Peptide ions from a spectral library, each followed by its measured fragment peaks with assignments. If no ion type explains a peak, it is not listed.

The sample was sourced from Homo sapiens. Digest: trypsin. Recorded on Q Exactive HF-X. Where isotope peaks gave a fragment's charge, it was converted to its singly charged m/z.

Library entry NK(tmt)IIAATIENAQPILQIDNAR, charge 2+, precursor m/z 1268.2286
158.092=24 (y1-NH3),
175.119=142 (y1),
183.149=33 (internal PI-CO),
211.144=38 (internal PI),
230.170=102 (whole tag),
242.150=36 (internal LQ),
246.156=50 (y2),
343.173=58 (y3-NH3),
360.199=588 (y3),
444.317=73 (a2),
452.287=62 (internal QPIL),
455.286=26 (b2-NH3),
458.200=30 (y4-NH3),
471.351=23 (internal K(tmt)I),
472.312=556 (b2),
475.226=82 (y4),
557.401=121 (a3),
565.371=33 (internal PILQI),
585.396=483 (b3),
588.310=57 (y5),
670.486=80 (a4),
680.398=20 (internal PILQID),
698.480=389 (b4),
716.369=70 (y6),
741.523=56 (a5),
769.517=309 (b5),
812.560=49 (a6),
829.453=87 (y7),
840.555=221 (b6),
923.589=60 (b7-H2O),
941.602=147 (b7),
1022.564=39 (y9-NH3),
1036.676=43 (b8-H2O),
1039.590=339 (y9),
1054.688=82 (b8),
1150.626=40 (y10-NH3),
1167.647=62 (y10),
1183.729=83 (b9),
1238.685=93 (y11),
1297.771=77 (b10),
1335.702=32 (y12-NH3),
1352.726=133 (y12),
1368.808=121 (b11),
1468.870=21 (a12),
1479.842=39 (b12-NH3),
1481.770=131 (y13),
1496.866=149 (b12),
1594.853=84 (y14),
1695.902=162 (y15),
1766.939=175 (y16),
1837.977=246 (y17),
1951.061=174 (y18),
2064.146=83 (y19),
2535.449=1000 (parent)
Confidence: 99%

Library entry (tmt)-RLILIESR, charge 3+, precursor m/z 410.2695
102.055=41 (imm(E)),
112.087=81 (imm(R-NH3)),
158.093=110 (y1-NH3),
175.119=203 (y1),
193.640=184 (b1²⁺),
199.181=70 (internal LI-CO),
227.176=54 (internal LI),
230.170=107 (whole tag),
243.134=28 (internal IE),
245.125=87 (y2-NH3),
262.151=552 (y2),
373.183=48 (y3-H2O),
386.272=27 (b1),
391.194=228 (y3),
482.329=298 (b2-NH3),
499.356=78 (b2),
504.278=308 (y4),
584.445=141 (a3),
595.413=233 (b3-NH3),
612.440=117 (b3),
617.362=249 (y5),
697.529=268 (a4),
708.499=94 (b4-NH3),
725.524=297 (b4),
730.446=68 (y6),
810.614=129 (a5),
838.607=147 (b5),
843.530=71 (y7),
939.656=95 (a6),
967.651=204 (b6),
1228.795=1000 (parent)
Confidence: 99%